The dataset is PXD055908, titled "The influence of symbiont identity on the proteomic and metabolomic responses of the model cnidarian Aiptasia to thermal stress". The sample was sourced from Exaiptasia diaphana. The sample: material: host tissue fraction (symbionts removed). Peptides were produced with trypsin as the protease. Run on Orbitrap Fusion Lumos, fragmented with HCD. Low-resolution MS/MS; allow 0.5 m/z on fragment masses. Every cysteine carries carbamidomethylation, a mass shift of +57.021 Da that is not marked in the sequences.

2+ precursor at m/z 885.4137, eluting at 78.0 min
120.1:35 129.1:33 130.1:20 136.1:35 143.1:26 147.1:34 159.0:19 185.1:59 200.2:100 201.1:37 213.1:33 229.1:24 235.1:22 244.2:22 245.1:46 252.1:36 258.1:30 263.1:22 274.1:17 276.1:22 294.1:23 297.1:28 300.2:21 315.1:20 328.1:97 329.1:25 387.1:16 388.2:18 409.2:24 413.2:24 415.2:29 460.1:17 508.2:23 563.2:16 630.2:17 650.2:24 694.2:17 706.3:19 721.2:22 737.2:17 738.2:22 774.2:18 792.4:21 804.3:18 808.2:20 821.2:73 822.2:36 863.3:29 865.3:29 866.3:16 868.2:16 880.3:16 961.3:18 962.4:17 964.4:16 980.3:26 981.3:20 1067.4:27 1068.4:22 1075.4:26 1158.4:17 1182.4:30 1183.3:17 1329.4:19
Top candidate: VIDIFDSDGNGEVDFK
P(correct): 0.99
Modifications: none
Chemical formula: C78H116N18O29
Theoretical neutral mass: 1768.8156 Da
Mass error: -1.5 ppm
Intensity explained: 39%
Source protein: EF-hand domain-containing protein (A0A913XNE5)
Location: 58-73
Species: Exaiptasia diaphana
Neutral mass: 1768.813 Da
Order not fixed by the main ion series: V1-I2, G11-E12
Ions assigned:
147.1 y1 +K
294.1 y2 +F
409.2 y3 +D
508.2 y4 +V
694.2 y6 +GE
808.2 y7 +N
865.3 y8 +G
980.3 y9 +D
1067.4 y10 +S
1182.4 y11 +D
1329.4 y12 +F
213.1 b2 +VI
328.1 b3 +D
129.1 y1-H2O
276.1 y2-H2O
185.1 a2
300.2 a3
413.2 a4
120.1 Imm-F
866.3 y8 isotope
981.3 y9 isotope
1068.4 y10 isotope
1183.3 y11 isotope